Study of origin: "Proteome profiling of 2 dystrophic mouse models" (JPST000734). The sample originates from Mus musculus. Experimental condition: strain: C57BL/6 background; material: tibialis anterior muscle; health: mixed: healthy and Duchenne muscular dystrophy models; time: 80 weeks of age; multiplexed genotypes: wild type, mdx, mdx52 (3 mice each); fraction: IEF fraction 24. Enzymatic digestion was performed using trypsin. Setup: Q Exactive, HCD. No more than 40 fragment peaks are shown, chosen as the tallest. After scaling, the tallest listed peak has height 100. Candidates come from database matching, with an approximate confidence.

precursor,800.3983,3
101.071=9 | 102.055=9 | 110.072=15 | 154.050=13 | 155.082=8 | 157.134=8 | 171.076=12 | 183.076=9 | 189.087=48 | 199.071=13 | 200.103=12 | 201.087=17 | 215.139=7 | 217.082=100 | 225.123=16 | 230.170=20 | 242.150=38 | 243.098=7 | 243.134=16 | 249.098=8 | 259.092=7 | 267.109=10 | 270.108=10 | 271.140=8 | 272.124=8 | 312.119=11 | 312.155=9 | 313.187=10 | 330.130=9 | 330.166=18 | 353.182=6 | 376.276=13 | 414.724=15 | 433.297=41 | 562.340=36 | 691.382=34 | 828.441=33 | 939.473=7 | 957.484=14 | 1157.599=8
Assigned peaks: 217.082: b2, 189.087: a2, 433.297: y2, 242.150: internal LQ, 562.340: y3, 691.382: y4, 828.441: y5, 230.170: tag ion, 330.166: b3, 201.087: internal EA, 225.123: internal EL-H2O, 243.134: internal EL, 110.072: immonium H, 414.724: y5++, 957.484: y6, 199.071: b2-H2O, 376.276: y1, 200.103: internal QA, 312.119: internal EEA-H2O, 267.109: internal EH, 313.187: internal LQA, 312.155: b3-H2O, 101.071: immonium Q, 183.076: internal EA-H2O, 102.055: immonium E, 330.130: internal EEA, 1157.599: y8, 272.124: internal AEA, 249.098: internal EH-H2O, 271.140: internal QAA, 215.139: internal EL-CO, 939.473: y6-H2O, 259.092: internal EE
Proposed sequence: SELQAALEEAEASLEHEEGK(tmt)
Confidence: fairly high, 90%
Share of listed intensity explained: 91%; Bonds covered: 9 of 19; Protein: Myosin-1 (Myh1, Q5SX40); Position in protein: 1545-1564; Organism: Mus musculus; Observed mass: 2398.173 Da; Residues the ladder does not order: S1-E2, Q4-A12, S13-L14